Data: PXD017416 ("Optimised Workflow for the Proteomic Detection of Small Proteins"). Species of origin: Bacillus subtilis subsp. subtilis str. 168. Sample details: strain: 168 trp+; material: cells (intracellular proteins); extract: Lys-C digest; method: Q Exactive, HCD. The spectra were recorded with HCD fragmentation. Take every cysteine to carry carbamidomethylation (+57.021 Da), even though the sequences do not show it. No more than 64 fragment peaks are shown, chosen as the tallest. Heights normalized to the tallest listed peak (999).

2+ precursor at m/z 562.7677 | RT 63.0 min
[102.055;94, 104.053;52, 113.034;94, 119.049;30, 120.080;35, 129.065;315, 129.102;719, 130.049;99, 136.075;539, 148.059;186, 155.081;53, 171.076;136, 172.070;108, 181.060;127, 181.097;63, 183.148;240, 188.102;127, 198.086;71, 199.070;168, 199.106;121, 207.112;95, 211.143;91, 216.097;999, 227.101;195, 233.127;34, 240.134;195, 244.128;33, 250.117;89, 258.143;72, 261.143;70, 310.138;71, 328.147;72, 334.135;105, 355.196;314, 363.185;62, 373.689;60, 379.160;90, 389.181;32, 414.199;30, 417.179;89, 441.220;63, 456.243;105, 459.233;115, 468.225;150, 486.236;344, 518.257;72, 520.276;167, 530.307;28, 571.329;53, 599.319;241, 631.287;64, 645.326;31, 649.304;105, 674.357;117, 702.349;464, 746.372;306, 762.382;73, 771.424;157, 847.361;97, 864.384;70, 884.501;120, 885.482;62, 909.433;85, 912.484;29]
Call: TNYPEKMLE, secure, 98%
Intensity explained: 46%; Organism: Bacillus subtilis; Termini: one end was not made by the enzyme; Residues the ladder does not order: T1-N2, P4-E5, K6-M7
Fragment assignments:
  102.055 imm E
  104.053 imm M
  130.049 y1-H2O
  136.075 imm Y
  148.059 y1
  188.102 a2
  198.086 b2-H2O
  199.070 b2-NH3
  216.097 b2
  261.143 y2
  355.196 int. PEK
  373.689 y6(2+)
  379.160 b3
  389.181 int. EKM
  486.236 int. PEKM
  518.257 int. YPEK
  520.276 y4
  599.319 int. PEKML
  746.372 y6
  847.361 b7-NH3
  864.384 b7
  909.433 y7